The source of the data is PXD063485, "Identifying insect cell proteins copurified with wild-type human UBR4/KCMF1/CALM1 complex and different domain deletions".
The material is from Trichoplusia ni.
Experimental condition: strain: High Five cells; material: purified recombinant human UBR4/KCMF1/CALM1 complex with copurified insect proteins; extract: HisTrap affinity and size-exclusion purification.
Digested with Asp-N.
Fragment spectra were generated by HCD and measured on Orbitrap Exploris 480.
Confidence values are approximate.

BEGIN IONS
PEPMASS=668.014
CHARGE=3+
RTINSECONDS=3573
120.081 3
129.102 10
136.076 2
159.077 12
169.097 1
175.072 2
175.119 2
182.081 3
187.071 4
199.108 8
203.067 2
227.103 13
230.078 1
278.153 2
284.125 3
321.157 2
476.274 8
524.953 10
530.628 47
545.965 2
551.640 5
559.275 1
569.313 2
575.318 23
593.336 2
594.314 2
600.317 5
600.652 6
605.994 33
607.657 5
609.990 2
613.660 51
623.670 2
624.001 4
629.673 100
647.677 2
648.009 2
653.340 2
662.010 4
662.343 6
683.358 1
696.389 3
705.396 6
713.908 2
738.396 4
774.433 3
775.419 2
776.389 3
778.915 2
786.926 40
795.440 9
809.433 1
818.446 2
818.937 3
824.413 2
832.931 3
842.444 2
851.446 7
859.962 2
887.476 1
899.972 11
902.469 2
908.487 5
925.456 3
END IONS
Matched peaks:
  136.076 imm Y
  159.077 a2
  182.081 y1
  187.071 b2
  284.125 b3
  321.157 y2-NH3
  593.336 y5
  605.994 y16^3+
  629.673 y17^3+
  662.010 precursor-H2O^3+
  662.343 precursor-NH3^3+
  738.396 y13-NH3^2+
  776.389 b15^2+
  786.926 y14-NH3^2+
  795.440 y14^2+
  824.413 y7
  832.931 b16^2+
  851.446 y15-NH3^2+
  859.962 y15^2+
  899.972 y16-NH3^2+
  902.469 b17-NH3^2+
  908.487 y16^2+
  925.456 y8
Plausible peptides:
1. DAPEPGVRVRTAC[Carbamidomethyl]AALRY (0.99)
Modifications: carbamidomethylation on C13; Theoretical neutral mass: 2001.0214 Da; Intensity explained: 51%; Observed mass: 2001.020 Da; Stretches of unproven order: P5-R10, A12-C13